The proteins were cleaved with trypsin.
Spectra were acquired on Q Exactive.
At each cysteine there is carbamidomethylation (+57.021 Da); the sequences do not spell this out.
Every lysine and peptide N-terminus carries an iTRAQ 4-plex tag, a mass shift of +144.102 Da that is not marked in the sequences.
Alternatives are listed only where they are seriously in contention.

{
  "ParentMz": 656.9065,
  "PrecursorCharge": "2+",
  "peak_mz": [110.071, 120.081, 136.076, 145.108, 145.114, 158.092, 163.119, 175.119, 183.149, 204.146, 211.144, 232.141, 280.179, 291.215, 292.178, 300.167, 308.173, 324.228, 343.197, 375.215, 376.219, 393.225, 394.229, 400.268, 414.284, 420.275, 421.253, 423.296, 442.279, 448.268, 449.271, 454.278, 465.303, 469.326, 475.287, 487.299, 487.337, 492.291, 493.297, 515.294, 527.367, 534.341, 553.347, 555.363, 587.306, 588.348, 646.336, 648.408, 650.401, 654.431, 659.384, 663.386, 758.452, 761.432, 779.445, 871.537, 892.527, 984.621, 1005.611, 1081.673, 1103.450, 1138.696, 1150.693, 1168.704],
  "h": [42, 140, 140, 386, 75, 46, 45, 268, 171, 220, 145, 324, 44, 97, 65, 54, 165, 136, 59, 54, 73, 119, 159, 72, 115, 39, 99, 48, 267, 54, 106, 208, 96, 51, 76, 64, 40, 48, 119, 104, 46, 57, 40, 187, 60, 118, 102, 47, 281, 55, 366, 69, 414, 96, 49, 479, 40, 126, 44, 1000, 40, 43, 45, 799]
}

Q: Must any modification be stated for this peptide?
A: No reportable modification.

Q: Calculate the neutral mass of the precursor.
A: The m/z less the proton mass (1.00728), all multiplied by 2, is 1311.798 Da.

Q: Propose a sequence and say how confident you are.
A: SPILVATAVAAR (confidence 99%)

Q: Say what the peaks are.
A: 145.108 cleaved tag; 158.092 y1-NH3; 175.119 y1; 183.149 internal PI-CO; 204.146 a1; 211.144 internal PI; 232.141 b1; 300.167 y3-NH3; 324.228 internal PIL; 343.197 internal VATA; 414.284 a3; 423.296 internal PILV; 442.279 b3; 487.299 y5; 527.367 a4; 555.363 b4; 588.348 y6; 654.431 b5; 659.384 y7; 758.452 y8; 871.537 y9; 984.621 y10; 1081.673 y11; 1138.696 b11